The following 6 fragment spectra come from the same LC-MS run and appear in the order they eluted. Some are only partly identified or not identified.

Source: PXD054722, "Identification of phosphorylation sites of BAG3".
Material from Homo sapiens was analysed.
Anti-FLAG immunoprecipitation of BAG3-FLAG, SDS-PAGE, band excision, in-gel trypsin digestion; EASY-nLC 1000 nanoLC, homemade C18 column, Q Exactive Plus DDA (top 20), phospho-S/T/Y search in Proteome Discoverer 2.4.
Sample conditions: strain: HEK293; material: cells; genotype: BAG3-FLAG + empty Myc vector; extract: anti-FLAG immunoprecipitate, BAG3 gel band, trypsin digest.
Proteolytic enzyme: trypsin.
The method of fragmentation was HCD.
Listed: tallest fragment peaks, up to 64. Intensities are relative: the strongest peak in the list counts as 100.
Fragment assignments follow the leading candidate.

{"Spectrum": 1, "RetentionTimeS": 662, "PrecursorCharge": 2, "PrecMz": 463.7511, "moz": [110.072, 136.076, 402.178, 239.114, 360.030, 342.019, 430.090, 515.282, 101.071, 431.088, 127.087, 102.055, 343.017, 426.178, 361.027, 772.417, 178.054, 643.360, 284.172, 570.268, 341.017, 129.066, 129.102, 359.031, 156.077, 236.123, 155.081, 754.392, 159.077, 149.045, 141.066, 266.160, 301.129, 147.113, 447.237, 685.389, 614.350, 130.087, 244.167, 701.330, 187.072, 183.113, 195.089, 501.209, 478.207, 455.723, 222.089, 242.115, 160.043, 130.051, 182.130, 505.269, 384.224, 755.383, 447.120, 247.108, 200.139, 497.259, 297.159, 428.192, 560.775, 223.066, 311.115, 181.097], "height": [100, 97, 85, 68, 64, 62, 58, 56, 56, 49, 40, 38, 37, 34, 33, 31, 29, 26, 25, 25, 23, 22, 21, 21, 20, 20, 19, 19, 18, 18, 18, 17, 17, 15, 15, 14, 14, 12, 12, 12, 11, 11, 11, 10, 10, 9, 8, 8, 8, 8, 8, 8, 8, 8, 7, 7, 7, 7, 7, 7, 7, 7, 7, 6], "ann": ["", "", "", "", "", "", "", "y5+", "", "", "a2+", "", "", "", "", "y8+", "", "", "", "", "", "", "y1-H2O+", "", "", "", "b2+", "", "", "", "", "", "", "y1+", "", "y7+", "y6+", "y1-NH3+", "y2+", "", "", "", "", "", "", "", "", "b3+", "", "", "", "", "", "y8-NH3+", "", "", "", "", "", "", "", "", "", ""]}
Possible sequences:
* GPSAVPSSPK, strong, 90%
Source protein: BAG family molecular chaperone regulator 3 (BAG3, O95817)

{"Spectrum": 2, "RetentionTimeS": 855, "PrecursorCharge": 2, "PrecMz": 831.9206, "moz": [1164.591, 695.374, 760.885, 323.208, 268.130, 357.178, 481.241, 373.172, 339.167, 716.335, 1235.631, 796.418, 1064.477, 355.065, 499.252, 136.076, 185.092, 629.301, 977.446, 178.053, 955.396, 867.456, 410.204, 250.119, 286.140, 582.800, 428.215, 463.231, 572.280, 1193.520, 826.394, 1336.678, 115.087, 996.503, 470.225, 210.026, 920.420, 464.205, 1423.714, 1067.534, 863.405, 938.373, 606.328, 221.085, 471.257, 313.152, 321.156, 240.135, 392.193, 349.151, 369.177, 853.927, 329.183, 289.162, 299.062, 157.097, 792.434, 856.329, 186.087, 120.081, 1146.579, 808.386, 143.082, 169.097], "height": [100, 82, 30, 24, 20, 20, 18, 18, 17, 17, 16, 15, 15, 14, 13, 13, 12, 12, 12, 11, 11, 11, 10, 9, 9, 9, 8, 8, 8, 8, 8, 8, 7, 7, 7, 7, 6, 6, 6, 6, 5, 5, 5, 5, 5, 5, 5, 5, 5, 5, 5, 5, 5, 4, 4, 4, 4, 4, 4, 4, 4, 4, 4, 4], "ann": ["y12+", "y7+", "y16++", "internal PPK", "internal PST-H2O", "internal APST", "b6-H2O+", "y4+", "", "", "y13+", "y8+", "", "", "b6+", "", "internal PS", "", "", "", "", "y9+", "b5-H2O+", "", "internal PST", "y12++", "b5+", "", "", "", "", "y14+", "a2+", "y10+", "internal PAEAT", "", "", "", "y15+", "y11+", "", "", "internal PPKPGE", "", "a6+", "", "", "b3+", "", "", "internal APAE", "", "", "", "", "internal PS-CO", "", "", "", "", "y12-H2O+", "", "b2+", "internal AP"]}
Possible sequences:
* AAPSTAPAEATPPKPGEA, very strong, 99%
Source protein: BAG family molecular chaperone regulator 3 (BAG3, O95817)

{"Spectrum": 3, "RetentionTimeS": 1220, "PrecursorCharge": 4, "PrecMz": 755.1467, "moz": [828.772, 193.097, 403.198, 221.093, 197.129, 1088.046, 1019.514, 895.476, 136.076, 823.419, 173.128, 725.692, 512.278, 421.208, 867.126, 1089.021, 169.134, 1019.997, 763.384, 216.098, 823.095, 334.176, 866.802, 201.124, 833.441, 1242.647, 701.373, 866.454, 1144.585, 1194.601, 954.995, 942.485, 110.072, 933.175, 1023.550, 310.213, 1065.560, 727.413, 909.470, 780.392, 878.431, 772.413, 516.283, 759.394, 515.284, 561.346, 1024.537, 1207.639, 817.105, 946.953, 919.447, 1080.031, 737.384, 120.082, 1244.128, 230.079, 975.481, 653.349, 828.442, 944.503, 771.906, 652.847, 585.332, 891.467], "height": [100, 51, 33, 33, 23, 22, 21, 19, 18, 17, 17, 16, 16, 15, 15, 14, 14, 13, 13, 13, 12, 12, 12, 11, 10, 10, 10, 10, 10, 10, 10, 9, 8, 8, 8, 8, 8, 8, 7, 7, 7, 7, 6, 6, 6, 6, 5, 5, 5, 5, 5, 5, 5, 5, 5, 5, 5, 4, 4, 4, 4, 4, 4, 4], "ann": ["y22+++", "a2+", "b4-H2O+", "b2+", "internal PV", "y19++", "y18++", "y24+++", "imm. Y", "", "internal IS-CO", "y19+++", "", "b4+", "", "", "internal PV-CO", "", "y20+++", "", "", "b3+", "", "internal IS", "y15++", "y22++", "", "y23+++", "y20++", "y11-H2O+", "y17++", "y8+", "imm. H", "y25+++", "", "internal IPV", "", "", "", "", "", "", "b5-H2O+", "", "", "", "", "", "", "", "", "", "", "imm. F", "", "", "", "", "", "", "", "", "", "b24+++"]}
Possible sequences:
* GYISIPVIHEQN(deam)VTRPAAQPSFHQAQK, weak, 60%
* GYISIPVIHEQ(deam)NVTRPAAQPSFHQAQK, very weak, 20%
Source protein: BAG family molecular chaperone regulator 3 (BAG3, O95817)

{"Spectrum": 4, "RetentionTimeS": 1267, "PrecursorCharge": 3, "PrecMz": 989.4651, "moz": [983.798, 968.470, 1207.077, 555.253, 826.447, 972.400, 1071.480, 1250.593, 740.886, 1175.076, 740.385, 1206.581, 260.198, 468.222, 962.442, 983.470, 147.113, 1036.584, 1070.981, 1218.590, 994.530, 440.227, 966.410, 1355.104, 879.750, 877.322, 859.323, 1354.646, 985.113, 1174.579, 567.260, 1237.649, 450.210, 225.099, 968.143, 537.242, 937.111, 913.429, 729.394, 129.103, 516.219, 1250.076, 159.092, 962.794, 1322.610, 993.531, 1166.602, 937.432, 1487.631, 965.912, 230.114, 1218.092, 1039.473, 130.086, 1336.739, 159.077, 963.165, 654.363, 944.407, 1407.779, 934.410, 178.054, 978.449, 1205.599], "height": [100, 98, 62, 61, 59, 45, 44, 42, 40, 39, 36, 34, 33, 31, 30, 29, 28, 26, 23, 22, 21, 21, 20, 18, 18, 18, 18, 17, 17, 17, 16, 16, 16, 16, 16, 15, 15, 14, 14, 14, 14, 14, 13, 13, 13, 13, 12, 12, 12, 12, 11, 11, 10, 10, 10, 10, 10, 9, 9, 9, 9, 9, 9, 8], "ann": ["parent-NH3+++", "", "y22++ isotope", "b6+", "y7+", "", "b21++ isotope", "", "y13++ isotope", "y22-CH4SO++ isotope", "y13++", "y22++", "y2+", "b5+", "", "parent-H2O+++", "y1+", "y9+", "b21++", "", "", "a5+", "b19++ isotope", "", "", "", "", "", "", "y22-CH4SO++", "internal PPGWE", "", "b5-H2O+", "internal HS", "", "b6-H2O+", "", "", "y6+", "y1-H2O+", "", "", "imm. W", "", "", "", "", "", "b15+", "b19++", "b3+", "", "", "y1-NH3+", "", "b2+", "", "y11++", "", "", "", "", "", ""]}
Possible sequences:
* SAATHSPMM(ox)QVASGN(deam)GDRDPLPPGWEIK, weak, 55%
* SAATHSPM(ox)MQVASGN(deam)GDRDPLPPGWEIK, very weak, 30%
Source protein: BAG family molecular chaperone regulator 3 (BAG3, O95817)

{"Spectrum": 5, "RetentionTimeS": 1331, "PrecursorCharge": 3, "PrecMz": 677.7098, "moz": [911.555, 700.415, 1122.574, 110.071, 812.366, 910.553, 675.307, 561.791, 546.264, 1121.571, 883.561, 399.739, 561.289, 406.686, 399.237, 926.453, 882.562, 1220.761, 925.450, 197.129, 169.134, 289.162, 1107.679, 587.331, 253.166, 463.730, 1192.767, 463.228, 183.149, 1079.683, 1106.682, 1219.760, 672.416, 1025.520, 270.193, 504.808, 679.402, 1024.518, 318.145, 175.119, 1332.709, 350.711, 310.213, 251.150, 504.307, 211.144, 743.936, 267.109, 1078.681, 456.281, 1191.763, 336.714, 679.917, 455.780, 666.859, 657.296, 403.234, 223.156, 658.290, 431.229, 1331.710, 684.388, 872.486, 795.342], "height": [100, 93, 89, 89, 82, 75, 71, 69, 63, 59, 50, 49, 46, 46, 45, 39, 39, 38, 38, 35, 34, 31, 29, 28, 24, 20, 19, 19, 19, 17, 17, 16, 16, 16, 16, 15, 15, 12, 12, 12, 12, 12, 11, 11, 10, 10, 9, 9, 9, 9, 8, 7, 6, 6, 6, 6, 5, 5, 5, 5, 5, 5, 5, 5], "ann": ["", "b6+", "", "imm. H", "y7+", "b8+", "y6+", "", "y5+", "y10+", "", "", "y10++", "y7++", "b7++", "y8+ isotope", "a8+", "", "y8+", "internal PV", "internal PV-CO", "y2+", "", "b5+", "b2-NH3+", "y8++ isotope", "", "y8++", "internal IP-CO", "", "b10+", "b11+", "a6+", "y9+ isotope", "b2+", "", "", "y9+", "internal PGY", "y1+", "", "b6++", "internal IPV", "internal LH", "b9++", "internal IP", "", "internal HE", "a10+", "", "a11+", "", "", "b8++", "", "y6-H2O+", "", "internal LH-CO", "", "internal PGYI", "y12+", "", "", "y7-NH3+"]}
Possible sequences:
* LRPGYIPIPVLHEGAENR, very strong, 99%
Source protein: BAG family molecular chaperone regulator 3 (BAG3, O95817)

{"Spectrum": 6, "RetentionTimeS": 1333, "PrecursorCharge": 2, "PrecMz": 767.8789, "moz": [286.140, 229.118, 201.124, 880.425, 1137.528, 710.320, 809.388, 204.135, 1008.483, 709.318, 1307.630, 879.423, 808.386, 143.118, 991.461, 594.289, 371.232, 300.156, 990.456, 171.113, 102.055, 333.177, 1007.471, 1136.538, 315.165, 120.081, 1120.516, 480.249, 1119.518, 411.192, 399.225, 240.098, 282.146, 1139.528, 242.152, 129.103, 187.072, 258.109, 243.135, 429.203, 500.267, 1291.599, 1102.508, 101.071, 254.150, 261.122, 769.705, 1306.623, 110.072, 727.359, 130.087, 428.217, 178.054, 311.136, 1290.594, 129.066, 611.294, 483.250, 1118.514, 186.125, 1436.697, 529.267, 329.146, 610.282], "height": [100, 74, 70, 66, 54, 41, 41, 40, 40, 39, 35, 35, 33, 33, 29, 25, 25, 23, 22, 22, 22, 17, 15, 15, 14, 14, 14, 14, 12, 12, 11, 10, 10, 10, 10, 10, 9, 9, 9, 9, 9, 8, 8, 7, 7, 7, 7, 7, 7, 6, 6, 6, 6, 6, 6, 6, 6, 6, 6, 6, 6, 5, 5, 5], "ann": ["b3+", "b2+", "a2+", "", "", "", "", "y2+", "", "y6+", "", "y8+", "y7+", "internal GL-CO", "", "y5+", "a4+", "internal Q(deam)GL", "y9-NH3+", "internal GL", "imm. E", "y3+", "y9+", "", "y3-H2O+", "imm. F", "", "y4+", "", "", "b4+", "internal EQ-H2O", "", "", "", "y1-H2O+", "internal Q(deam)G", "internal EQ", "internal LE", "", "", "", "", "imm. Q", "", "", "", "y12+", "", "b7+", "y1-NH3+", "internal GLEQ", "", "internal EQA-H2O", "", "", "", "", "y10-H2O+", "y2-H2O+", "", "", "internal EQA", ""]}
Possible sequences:
* VQ(deam)GLEQAVDNFEGK, strong, 90%
Source protein: BAG family molecular chaperone regulator 3 (BAG3, O95817)